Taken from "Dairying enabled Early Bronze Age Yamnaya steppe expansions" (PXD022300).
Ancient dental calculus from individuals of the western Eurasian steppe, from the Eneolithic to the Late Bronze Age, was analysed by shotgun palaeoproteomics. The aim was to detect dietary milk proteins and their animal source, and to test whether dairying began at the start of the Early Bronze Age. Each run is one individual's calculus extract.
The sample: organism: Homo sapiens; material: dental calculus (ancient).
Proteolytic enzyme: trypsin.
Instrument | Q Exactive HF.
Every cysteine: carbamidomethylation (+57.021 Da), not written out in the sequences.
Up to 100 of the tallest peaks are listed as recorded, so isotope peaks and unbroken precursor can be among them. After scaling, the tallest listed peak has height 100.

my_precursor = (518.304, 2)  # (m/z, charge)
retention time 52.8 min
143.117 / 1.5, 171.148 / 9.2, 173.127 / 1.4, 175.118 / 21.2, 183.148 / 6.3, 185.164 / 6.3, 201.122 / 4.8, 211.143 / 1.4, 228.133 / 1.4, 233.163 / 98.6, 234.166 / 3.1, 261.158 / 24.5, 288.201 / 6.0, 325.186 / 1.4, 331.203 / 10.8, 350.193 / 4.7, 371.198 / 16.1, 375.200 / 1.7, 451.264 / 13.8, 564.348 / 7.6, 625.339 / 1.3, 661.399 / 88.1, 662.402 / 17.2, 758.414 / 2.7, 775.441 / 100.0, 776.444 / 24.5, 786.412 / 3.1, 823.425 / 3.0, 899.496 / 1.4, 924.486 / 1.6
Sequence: FINPIYIR (99%)
Elemental formula: C51H78N12O11; Calculated mass: 1034.5913 Da; Share of listed intensity explained: 89%; Cleavages seen: 6 of 7; Measured neutral mass: 1034.593 Da; Residues the ladder does not order: F1-I2
Fragment ions:
  175.118 y1
  183.148 internal PI-CO
  211.143 internal PI
  228.133 internal IN
  233.163 a2
  234.166 a2 M+1
  261.158 b2
  288.201 y2
  325.186 internal INP
  331.203 y5++
  375.200 b3
  451.264 y3
  564.348 y4
  661.399 y5
  662.402 y5 M+1
  758.414 y6-NH3
  775.441 y6
  776.444 y6 M+1